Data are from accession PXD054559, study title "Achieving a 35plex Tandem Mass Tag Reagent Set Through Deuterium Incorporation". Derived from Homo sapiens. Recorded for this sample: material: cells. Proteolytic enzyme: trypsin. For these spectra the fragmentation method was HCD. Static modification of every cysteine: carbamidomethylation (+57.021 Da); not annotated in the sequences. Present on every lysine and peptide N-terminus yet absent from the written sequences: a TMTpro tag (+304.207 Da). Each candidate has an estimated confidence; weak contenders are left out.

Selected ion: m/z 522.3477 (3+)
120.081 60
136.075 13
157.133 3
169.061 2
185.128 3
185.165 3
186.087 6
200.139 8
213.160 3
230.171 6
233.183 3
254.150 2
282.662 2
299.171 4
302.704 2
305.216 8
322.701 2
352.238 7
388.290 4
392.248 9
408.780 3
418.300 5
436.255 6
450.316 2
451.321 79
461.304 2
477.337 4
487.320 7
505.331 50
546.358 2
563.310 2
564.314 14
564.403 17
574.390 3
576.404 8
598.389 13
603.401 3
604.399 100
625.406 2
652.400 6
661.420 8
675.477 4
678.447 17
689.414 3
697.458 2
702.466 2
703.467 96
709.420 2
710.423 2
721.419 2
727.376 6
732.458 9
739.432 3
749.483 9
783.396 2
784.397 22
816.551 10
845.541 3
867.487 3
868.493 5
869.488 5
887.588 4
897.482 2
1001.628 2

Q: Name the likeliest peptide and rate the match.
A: SLVVLANIK (confidence 0.99)

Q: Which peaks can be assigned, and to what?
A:
157.133  int. LA-CO
185.128  int. LA
185.165  int. LV-CO
186.087  int. AN
213.160  int. LV
299.171  int. LAN
305.216  tag ion
392.248  b1
451.321  y1
477.337  a2
487.320  b2-H2O
505.331  b2
564.403  y2
576.404  a3
604.399  b3
661.420  y3-NH3
675.477  a4
678.447  y3
703.467  b4
732.458  y4-NH3
749.483  y4
816.551  b5
845.541  y5-NH3
887.588  b6
1001.628  b7